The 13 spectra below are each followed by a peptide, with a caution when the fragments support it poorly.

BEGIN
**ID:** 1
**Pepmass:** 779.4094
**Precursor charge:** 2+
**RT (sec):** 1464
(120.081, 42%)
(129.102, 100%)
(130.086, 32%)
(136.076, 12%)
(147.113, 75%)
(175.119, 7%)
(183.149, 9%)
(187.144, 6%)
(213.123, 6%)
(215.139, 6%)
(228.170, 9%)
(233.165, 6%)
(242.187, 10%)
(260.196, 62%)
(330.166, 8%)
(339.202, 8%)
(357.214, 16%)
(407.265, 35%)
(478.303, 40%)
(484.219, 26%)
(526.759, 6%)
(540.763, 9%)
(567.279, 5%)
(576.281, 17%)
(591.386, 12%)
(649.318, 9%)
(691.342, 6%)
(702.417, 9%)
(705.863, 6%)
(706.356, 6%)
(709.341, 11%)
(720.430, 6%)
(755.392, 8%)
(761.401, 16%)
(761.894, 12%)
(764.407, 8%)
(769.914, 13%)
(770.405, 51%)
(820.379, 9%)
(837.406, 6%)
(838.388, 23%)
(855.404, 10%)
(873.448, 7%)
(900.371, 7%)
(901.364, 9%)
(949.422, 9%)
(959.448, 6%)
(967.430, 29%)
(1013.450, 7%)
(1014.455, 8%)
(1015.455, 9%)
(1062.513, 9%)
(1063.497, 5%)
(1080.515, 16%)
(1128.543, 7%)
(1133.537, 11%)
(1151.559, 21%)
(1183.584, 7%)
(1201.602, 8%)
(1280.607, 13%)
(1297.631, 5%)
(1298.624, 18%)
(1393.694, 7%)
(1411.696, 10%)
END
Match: KVESLQEEIAFLK with an aluminium ion in place of three protons (+23.958 Da) (unlocalised) [90%]
Assigned peaks:
120.08,imm(F)
129.10,y1-H2O
130.09,y1-NH3
147.11,y1
228.17,b2
242.19,y2-H2O
260.20,y2
330.17,int. ESL
339.20,b3-H2O
357.21,b3
407.27,y3
478.30,y4
484.22,b8 2+
540.76,b9 2+
567.28,b10-H2O 2+
576.28,b10 2+
591.39,y5
702.42,y6-H2O
706.36,b12 2+
720.43,y6
770.41,precursor-H2O 2+
820.38,b7-H2O
838.39,b7
949.42,b8-H2O
967.43,b8
1062.51,b9-H2O
1063.50,b9-NH3
1080.52,b9
1133.54,b10-H2O
1151.56,b10
1183.58,y10-H2O
1201.60,y10
1280.61,b11-H2O
1298.62,b11
1393.69,b12-H2O
1411.70,b12

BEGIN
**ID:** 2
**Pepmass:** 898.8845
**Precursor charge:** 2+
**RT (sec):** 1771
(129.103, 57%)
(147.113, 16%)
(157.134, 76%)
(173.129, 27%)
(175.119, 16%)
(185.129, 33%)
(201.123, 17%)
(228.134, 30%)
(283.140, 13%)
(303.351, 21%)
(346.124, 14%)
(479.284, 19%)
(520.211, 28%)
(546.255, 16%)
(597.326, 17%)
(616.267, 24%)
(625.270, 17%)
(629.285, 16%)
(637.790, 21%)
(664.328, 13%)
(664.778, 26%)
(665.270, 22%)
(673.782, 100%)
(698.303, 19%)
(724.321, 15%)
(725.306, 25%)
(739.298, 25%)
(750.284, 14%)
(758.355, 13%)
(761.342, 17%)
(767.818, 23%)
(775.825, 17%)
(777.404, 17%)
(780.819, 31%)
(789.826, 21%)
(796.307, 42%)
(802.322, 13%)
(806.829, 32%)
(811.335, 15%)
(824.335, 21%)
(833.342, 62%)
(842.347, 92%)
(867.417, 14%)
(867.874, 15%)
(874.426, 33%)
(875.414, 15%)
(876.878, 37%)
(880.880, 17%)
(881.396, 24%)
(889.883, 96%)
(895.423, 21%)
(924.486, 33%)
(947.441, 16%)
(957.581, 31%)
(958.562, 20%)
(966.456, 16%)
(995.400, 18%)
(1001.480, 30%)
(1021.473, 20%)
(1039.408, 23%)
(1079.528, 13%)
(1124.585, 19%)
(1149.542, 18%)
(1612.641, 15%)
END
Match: AISEELDHALNDMTSI with a calcium ion in place of two protons (+37.947 Da) (unlocalised) [90%]
Assigned peaks:
157.13,a2
185.13,b2
201.12,y2-H2O
228.13,int. LN
346.12,int. SEE
520.21,y9 2+
625.27,y11-H2O 2+
664.78,b12-H2O 2+
665.27,b12-NH3 2+
673.78,b12 2+
739.30,b13 2+
758.36,b7
780.82,b14-H2O 2+
789.83,b14 2+
806.83,y14 2+
824.34,b15-H2O 2+
833.34,b15 2+
867.42,a8
889.88,precursor-H2O 2+
895.42,b8
966.46,b9
1039.41,y9
1079.53,b10
1612.64,y14

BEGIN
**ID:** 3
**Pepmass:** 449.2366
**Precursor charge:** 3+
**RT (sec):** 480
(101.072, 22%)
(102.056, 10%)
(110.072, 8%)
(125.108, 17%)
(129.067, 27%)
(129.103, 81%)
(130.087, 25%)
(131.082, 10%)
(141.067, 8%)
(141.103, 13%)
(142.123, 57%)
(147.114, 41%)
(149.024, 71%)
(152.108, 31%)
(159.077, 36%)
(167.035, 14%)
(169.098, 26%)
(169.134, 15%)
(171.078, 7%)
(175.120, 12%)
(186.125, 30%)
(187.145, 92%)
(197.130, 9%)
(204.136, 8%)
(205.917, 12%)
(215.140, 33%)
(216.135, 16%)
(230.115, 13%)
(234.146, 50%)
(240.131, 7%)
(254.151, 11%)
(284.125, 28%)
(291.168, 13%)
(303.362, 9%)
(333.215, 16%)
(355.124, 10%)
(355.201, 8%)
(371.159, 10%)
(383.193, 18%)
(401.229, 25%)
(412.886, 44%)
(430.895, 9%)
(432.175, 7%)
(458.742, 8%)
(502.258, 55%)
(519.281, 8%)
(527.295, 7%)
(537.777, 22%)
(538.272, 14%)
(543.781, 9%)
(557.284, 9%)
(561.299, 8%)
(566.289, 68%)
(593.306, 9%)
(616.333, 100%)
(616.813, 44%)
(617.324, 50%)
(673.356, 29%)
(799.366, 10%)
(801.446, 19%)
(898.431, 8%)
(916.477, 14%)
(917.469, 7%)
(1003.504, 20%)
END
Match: LTGASDK[+57.0215]PGEVSK [70%]; else LTGASDKPGE[+57.0215]VSK [5%]; else none of these [25%]
Localization is not certain.
Assigned peaks for the first candidate:
101.07,int. GA-CO
102.06,imm(E)
129.07,int. GA
129.10,y1-H2O
130.09,y1-NH3
131.08,int. TG-CO
141.07,int. TG-H2O
147.11,y1
159.08,int. TG
187.15,a2
197.13,b2-H2O
215.14,b2
216.14,y2-H2O
230.12,int. TGA
234.15,y2
254.15,b3-H2O
284.13,int. PGE
333.22,y3
383.19,int. PGEV
401.23,y7 2+
458.74,y8 2+
502.26,y9 2+
519.28,y5
537.78,y10 2+
557.28,y11-H2O 2+
566.29,y11 2+
616.33,y6
616.81,y12 2+
673.36,precursor 2+
801.45,y7
916.48,y8
1003.50,y9

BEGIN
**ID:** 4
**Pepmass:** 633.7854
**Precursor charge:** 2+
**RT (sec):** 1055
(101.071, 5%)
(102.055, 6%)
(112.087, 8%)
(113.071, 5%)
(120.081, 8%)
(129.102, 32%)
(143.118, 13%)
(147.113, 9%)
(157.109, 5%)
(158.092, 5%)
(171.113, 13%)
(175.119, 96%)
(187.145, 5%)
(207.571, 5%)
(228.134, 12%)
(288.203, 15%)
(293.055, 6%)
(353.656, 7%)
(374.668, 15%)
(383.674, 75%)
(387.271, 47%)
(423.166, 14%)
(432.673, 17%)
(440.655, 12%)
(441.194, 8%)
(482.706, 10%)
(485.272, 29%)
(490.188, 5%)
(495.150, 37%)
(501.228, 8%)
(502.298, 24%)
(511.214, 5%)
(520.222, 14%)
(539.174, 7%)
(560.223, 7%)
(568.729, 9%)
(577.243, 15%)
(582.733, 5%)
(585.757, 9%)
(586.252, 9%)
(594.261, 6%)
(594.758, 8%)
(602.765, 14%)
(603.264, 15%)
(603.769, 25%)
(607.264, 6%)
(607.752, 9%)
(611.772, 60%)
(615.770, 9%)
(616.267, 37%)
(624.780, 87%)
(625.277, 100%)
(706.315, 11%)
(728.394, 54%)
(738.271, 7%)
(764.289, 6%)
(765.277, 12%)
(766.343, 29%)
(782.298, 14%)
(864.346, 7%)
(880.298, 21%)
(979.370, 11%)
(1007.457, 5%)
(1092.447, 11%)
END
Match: LNGTDPEDVIR plus a calcium ion in place of two protons (+37.947 Da), site not determined [90%]
Assigned peaks:
102.06,imm(E)
112.09,imm(R-NH3)
157.11,y1-H2O
158.09,y1-NH3
175.12,y1
228.13,b2
288.20,y2
387.27,y3
432.67,y7-NH3 2+
482.71,y8-H2O 2+
485.27,y4-NH3
502.30,y4
511.21,y9-H2O 2+
520.22,y9 2+
539.17,b5
568.73,y10-NH3 2+
577.24,y10 2+
624.78,precursor-H2O 2+
625.28,precursor-NH3 2+
728.39,y6
765.28,b7
864.35,y7-NH3
880.30,b8
979.37,b9
1092.45,b10

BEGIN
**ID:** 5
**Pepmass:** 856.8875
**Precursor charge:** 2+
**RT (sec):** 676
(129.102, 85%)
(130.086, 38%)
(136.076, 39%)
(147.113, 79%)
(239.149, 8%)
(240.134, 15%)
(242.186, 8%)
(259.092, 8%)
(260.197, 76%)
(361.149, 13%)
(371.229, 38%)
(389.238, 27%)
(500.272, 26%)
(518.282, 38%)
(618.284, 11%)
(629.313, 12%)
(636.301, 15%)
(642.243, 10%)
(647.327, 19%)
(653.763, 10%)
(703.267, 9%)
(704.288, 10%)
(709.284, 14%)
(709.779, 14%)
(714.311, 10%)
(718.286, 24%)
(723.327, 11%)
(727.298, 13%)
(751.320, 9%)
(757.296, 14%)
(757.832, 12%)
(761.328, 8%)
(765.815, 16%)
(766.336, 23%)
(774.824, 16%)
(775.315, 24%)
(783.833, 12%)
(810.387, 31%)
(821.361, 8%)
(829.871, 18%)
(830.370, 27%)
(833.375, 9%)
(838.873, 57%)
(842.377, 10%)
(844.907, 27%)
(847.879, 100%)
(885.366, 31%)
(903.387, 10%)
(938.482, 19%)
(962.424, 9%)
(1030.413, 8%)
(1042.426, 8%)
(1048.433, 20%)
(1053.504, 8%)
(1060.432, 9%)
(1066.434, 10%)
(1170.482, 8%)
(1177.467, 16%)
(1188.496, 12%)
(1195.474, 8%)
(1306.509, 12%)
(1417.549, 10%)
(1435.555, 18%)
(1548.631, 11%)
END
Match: YSQKEDKYEEEIK, carrying an aluminium ion in place of three protons (+23.958 Da) at an undetermined site [90%]
Assigned peaks:
129.10,y1-H2O
130.09,y1-NH3
136.08,imm(Y)
147.11,y1
242.19,y2-H2O
259.09,int. EE
260.20,y2
361.15,b3-H2O
371.23,y3-H2O
389.24,y3
500.27,y4-H2O
518.28,y4
618.28,b5-H2O
629.31,y5-H2O
636.30,b5
647.33,y5
653.76,b10-H2O 2+
718.29,b11-H2O 2+
723.33,y11-NH3 2+
727.30,b11 2+
766.34,y12-H2O 2+
774.82,b12-H2O 2+
775.32,b12-NH3 2+
783.83,b12 2+
810.39,y6
847.88,precursor-H2O 2+
885.37,b7-H2O
903.39,b7
938.48,y7
1048.43,b8-H2O
1060.43,y8-NH3
1066.43,b8
1177.47,b9-H2O
1188.50,y9-H2O
1195.47,b9
1306.51,b10-H2O
1435.56,b11-H2O
1548.63,b12-H2O

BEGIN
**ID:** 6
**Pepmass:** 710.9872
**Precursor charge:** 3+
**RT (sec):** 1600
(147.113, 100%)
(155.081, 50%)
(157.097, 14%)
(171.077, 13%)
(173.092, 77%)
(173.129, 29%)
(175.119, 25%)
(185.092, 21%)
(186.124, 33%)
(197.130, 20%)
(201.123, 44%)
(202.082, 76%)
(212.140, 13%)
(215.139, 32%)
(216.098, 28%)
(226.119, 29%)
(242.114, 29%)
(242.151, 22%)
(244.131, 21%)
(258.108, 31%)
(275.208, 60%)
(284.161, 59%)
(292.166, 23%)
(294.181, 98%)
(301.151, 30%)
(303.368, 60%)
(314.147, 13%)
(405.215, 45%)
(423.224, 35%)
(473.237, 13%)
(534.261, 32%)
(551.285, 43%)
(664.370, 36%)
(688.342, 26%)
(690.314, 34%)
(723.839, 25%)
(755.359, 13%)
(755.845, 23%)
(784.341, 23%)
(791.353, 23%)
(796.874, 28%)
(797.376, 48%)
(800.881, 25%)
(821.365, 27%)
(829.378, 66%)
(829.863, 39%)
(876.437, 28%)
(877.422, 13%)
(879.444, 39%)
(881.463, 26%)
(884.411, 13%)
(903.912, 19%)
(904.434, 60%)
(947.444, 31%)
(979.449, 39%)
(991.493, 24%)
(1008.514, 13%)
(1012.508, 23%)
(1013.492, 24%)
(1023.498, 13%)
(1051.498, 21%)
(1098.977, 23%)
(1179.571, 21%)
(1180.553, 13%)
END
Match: ATSNVFAM[+15.9949]FDQSQIQEFK with an aluminium ion in place of three protons (+23.958 Da); the site is not settled [40%]; else none of these [60%]
Assigned peaks:
147.11,y1
155.08,b2-H2O
173.09,b2
242.11,b3-H2O
294.18,y2
301.15,int. SNV
405.22,y3-H2O
423.22,y3
473.24,b5
534.26,y4-NH3
551.29,y4
664.37,y5
829.86,y13 2+

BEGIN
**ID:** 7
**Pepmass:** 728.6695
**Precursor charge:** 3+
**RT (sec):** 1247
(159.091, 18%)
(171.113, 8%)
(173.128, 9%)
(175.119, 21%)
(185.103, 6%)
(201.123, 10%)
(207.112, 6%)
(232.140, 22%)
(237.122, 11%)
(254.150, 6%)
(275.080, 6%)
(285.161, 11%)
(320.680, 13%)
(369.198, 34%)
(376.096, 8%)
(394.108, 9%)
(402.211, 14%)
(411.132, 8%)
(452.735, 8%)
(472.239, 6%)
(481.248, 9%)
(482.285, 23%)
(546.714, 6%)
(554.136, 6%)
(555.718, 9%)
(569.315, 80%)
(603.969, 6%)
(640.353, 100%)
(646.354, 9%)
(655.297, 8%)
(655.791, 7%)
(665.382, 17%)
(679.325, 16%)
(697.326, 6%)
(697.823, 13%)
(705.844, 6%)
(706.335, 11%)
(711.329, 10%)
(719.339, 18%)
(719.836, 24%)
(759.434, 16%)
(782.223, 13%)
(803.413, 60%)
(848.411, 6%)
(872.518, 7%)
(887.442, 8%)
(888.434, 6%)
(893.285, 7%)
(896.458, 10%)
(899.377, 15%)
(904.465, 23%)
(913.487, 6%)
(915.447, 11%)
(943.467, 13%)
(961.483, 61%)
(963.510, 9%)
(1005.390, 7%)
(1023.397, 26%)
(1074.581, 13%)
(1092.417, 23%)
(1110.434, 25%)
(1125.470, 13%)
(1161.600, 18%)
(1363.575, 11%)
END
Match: C[+39.9949]SYC[+57.0215]NNKLSLGTYASLHGR [70%]; else none of these [30%]
Assigned peaks:
171.11,int. LG
173.13,int. LS-CO
175.12,y1
185.10,y3 2+
201.12,int. LS
232.14,y2
275.08,int. C[+57.0215]N
285.16,y5 2+
320.68,y6 2+
369.20,y3
376.10,b3-H2O
394.11,b3
402.21,y7 2+
411.13,int. SYC[+57.0215]
452.74,y8 2+
472.24,y9-H2O 2+
481.25,y9 2+
482.29,y4
546.71,b9-H2O 2+
554.14,b4
555.72,b9 2+
569.32,y5
640.35,y6
782.22,b6
803.41,y7
887.44,y8-NH3
893.29,b7-NH3
904.47,y8
943.47,y9-H2O
961.48,y9
1005.39,b8-H2O
1023.40,b8
1092.42,b9-H2O
1110.43,b9
1161.60,y11
1363.58,b12-H2O

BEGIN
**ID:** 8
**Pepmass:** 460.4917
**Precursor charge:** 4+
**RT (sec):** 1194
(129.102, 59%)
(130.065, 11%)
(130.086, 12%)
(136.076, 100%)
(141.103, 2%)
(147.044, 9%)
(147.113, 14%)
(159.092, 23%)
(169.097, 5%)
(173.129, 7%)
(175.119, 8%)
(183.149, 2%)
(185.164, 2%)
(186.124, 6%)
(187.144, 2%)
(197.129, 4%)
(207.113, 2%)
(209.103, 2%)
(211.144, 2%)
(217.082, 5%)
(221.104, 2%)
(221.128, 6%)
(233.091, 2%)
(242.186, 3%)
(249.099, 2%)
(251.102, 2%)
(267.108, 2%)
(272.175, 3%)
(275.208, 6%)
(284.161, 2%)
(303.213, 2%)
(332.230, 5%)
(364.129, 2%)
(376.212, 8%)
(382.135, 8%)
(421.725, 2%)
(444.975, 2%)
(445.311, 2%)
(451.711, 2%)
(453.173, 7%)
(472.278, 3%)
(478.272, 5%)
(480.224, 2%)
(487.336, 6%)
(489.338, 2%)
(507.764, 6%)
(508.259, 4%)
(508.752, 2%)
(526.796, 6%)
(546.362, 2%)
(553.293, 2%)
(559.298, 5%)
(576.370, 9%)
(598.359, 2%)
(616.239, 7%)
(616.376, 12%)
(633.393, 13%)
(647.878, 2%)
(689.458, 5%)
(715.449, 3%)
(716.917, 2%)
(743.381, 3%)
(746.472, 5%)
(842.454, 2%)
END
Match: YDEHAYKWLSTLK[+57.0215]K [70%]; else none of these [30%]
Assigned peaks:
129.10,y1-H2O
130.09,y1-NH3
136.08,imm(Y)
147.11,y1
159.09,imm(W)
209.10,int. HA
249.10,int. EH-H2O
251.10,a2
267.11,int. EH
332.23,y2
382.14,int. DEH
445.31,y3
453.17,int. DEHA
546.36,y4
559.30,y13 3+
616.24,b5
616.38,y5-NH3
633.39,y5
647.88,y10 2+
746.47,y6

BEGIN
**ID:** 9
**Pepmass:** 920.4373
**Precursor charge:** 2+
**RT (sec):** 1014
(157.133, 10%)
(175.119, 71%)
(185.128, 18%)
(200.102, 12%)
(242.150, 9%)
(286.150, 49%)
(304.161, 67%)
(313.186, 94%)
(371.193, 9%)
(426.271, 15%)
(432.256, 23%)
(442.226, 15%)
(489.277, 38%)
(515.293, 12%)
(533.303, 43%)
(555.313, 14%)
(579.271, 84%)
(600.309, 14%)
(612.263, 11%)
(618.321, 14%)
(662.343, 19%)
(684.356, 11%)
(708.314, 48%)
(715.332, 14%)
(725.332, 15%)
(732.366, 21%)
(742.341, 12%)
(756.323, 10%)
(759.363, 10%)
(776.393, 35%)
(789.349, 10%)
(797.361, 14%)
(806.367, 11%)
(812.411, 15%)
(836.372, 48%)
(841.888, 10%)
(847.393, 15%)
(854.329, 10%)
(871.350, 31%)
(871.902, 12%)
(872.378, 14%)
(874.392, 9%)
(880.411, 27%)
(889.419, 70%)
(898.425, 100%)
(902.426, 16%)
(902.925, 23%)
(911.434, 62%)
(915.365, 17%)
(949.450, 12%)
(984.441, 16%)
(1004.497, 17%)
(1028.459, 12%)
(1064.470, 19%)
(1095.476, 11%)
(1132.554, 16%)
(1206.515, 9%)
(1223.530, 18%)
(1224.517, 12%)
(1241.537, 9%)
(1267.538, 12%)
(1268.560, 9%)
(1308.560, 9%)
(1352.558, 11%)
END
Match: IAQLEEQLDNETKER plus an aluminium ion in place of three protons (+23.958 Da), site not determined [90%]
Assigned peaks:
157.13,a2
175.12,y1
185.13,b2
200.10,int. AQ
242.15,int. QL
286.15,y2-H2O
304.16,y2
313.19,b3
371.19,int. QLE
426.27,b4
432.26,y3
442.23,int. AQLE
515.29,y4-H2O
533.30,y4
555.31,b5
662.34,y5
708.31,b6
759.36,y6-NH3
776.39,y6
836.37,b7
874.39,y7-NH3
911.43,precursor-H2O 2+
949.45,b8
1004.50,y8
1132.55,y9
1267.54,y10-H2O

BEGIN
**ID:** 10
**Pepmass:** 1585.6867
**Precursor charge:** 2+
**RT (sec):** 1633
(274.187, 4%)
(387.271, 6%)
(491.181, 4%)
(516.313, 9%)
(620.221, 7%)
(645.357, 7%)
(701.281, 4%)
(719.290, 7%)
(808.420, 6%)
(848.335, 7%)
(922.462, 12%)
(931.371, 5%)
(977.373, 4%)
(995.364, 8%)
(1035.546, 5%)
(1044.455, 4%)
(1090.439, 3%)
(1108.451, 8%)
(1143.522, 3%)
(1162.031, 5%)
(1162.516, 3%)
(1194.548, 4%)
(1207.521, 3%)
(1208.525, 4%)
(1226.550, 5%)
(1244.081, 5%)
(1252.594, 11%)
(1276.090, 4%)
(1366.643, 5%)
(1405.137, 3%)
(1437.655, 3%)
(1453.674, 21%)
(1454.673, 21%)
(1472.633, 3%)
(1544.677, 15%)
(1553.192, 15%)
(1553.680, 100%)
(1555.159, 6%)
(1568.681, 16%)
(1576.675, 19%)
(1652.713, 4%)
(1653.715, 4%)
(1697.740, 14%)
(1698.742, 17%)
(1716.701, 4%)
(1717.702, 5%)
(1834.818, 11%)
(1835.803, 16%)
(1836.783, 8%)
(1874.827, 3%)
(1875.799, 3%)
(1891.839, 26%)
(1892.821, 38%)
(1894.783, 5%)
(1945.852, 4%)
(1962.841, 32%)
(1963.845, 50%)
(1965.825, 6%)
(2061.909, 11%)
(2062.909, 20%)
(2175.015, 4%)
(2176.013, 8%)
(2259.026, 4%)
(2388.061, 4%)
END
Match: none found

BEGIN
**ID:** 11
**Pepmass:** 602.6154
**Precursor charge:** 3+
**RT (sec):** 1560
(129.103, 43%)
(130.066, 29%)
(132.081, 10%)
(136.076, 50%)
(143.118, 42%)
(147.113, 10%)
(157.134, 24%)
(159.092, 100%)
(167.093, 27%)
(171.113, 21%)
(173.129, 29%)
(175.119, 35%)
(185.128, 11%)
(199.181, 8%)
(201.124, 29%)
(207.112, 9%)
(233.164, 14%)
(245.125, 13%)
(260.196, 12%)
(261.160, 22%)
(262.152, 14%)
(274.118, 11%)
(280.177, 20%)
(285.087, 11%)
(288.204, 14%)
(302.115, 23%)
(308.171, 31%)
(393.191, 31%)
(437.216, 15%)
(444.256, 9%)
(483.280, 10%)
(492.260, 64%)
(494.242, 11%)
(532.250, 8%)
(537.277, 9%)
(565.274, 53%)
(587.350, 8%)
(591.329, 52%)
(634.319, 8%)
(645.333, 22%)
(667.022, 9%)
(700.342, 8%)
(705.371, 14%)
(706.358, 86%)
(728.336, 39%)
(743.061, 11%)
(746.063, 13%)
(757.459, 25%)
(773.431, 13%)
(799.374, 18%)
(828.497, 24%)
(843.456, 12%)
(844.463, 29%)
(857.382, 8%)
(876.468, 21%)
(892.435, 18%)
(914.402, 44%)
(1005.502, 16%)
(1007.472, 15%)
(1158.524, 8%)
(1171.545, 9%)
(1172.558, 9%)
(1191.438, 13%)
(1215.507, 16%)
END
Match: [+57.0215]-HLEGAYADWDVVMSR [40%]; else H[+57.0215]LEGAYADWDVVMSR [30%]; else none of these [30%]
Localization is not certain.
Assigned peaks for the first candidate:
136.08,imm(Y)
159.09,imm(W)
167.09,a1
175.12,y1
245.13,y2-NH3
262.15,y2
274.12,int. DW-CO
280.18,a2
302.12,int. DW
308.17,b2
393.19,y3
437.22,b3
492.26,y4
494.24,b4
537.28,a5
565.27,b5
591.33,y5
700.34,a6
706.36,y6
728.34,b6
799.37,b7
892.44,y7
914.40,b8
1007.47,y8
1215.51,b10

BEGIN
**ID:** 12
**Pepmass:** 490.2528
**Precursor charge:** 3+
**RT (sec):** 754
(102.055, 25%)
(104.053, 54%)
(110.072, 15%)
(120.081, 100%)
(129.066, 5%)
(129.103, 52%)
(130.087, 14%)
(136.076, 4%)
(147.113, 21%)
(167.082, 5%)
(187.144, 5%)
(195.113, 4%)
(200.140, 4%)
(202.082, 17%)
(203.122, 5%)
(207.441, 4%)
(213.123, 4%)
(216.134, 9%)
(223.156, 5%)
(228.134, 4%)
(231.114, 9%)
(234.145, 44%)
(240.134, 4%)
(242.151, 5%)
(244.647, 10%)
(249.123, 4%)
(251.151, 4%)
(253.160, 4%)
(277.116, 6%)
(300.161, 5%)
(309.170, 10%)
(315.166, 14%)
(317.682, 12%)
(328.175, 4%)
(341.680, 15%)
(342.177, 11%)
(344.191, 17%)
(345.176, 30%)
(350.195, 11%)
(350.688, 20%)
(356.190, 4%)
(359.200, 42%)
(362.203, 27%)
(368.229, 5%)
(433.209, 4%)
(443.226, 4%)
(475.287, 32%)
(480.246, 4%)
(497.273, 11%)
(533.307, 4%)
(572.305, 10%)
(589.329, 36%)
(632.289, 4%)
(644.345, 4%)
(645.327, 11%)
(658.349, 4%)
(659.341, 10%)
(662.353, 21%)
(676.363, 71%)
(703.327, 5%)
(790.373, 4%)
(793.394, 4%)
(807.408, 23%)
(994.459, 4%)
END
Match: not identified

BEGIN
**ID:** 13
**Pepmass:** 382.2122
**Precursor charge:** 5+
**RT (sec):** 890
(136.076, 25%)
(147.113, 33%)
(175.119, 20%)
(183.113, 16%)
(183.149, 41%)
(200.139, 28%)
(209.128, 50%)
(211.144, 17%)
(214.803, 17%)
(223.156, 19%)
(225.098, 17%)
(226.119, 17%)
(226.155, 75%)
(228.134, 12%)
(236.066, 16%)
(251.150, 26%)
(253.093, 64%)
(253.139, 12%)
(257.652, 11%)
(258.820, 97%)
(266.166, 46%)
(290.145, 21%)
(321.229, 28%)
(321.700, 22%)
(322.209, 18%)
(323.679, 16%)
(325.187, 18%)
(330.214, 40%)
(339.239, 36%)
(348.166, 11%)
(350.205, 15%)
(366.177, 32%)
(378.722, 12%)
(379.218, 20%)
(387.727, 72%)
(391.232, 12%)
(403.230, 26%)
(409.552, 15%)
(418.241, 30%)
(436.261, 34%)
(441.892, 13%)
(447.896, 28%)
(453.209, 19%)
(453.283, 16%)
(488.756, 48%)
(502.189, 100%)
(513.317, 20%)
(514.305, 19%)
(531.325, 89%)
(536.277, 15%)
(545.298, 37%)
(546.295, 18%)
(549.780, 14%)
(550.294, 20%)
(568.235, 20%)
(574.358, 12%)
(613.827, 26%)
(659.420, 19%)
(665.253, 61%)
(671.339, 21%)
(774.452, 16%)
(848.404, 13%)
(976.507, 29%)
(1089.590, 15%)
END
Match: unidentified

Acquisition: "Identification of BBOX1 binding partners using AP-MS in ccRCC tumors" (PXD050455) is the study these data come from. The sample under study is from Homo sapiens. Recorded for this sample: material: cell-derived xenograft tumor; extract: HA-agarose immunoprecipitate, tryptic digest. Digest: trypsin. Acquired on Q Exactive HF with HCD.